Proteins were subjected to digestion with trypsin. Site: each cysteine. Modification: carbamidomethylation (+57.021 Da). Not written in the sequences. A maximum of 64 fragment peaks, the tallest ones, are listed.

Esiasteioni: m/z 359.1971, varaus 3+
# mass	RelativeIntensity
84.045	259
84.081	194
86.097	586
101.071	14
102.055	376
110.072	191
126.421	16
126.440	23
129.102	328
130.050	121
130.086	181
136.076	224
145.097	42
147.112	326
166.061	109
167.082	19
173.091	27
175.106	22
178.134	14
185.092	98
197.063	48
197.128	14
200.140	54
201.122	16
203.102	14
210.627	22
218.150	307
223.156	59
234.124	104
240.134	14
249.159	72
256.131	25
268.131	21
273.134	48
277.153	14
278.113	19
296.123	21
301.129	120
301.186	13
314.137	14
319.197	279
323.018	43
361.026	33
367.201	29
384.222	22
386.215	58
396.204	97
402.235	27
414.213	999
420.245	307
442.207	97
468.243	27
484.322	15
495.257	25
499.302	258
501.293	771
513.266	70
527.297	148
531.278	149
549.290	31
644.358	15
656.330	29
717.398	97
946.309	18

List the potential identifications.
LHYLETTAK - high, 99%

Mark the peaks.
414.213: b3, 86.097: imm L/I, 102.055: imm E, 129.102: y1-H2O, 147.112: y1, 218.150: y2, 420.245: y4, 319.197: y3, 84.045: imm E-H2O, 499.302: a4, 136.076: imm Y, 84.081: imm K-NH3, 110.072: imm H, 130.086: y1-NH3, 531.278: y5-H2O, 527.297: b4, 301.129: HY internal, 185.092: TT-H2O internal, 396.204: b3-H2O, 249.159: YL-CO internal, 223.156: a2, 386.215: a3, 200.140: y2-H2O, 273.134: HY-CO internal, 145.097: TA-CO internal, 549.290: y5, 402.235: y4-H2O, 173.091: TA internal, 175.106: TT-CO internal, 210.627: y4++, 201.122: y2-NH3, 644.358: y6-H2O, 277.153: YL internal, 203.102: TT internal, 301.186: y3-H2O

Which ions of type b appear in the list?
b3 and b4.

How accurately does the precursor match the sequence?
The error is -1.4 ppm, given a calculated m/z of 359.1976.

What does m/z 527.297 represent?
The ion b4 gives the peak at m/z 527.297; it corresponds to the first 4 residues (LHYL), charge 1+.

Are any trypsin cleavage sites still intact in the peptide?
No missed cleavages.